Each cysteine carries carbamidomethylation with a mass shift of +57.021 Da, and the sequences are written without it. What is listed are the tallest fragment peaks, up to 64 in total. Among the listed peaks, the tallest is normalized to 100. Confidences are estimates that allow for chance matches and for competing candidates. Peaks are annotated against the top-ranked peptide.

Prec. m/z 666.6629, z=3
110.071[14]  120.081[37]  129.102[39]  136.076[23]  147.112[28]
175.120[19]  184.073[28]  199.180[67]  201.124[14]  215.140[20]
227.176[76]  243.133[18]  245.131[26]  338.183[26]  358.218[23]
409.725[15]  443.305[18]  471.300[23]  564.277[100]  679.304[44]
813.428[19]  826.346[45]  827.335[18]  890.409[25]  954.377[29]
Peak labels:
y1 +R	175.120
y2 +Y	338.183
y4 +PE	564.277
y5 +D	679.304
y6 +M[Oxidation]	826.346
b2 +LL	227.176
b3 +M	358.218
b4 +L	471.300
a2	199.180
a4	443.305
internal-SL	201.124
internal-IE-CO	215.140
internal-IE	243.133
internal-LM	245.131
immonium Y	136.076
Leading candidate: LLMLIEMSLQM[Oxidation]DPEYR
Estimated confidence: 98%
Mods: oxidation on M11 | Elemental formula: C87H144N20O27S3 | Calculated mass: 1996.9672 Da | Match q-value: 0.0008 | Precursor neutral mass: 1996.967 Da | Stretches of unproven order: I5-Q10, P13-E14

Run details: Organisms in this study: Homo sapiens and Mus musculus. Recorded for this sample: strain: C57BL/6; material: cerebellum; genotype: Sacs knockout; extract: whole tissue lysate (8 M urea); method: Orbitrap Exploris 480. The enzyme used for digestion was trypsin. How were the ions fragmented? By HCD.